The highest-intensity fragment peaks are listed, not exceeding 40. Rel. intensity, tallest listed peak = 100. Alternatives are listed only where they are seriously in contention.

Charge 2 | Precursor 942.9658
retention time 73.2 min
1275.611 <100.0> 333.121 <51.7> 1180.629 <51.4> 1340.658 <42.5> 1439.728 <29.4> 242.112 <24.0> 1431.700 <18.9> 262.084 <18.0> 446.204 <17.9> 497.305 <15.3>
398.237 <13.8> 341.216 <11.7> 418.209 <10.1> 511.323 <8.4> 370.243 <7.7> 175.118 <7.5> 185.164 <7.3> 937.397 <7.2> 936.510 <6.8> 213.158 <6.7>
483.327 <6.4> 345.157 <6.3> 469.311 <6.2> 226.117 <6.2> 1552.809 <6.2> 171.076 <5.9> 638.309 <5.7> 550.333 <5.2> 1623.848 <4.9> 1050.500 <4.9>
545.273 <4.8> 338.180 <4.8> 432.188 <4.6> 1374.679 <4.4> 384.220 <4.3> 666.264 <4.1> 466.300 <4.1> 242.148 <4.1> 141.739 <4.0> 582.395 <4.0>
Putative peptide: TC(cam)AIVC(cam)PFGSIELVYR, probability 90%
Mods: carbamidomethylation on C2 and carbamidomethylation on C6; Molecular formula: C84H133N21O24S2; Monoisotopic mass: 1883.9274 Da; Explained intensity: 48%; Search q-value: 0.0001; Source protein: 4Fe-4S ferredoxin, iron-sulfur binding protein (Moth_1884, Q2RHA5); Residues: 96-111; Taxon: Moorella thermoacetica; Residues whose order the peaks leave open: T1-C2, P7-F8, G9-E12, L13-V14
Identified fragments: 333.12: b3 | 1180.63: y10 | 1340.66: y11 | 1439.73: y12 | 262.08: b2 | 446.20: b4 | 418.21: a4 | 175.12: y1 | 936.51: y8 | 345.16: internal-C(cam)AI | 1552.81: y13 | 550.33: y4 | 1623.85: y14 | 545.27: b5 | 338.18: y2
Another precursor seems to contribute: VIAGIGVPQITAVMEC(cam)AR (2+), giving 213.16: b2 | 341.22: b4 | 511.32: b6 | 666.26: y5 | 1050.50: y9 | 1275.61: y11 | 1374.68: y12 | 1431.70: y13

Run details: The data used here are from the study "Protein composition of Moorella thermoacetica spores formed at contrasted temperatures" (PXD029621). Origin (species): Moorella thermoacetica ATCC 39073. Recorded for this sample: strain: ATCC 39073; material: spores; treatment: sporulation at 55 °C; medium: meat liver agar; extract: total spore protein extract. Digest: trypsin. Spectra from Exactive Plus, fragmentation method HCD.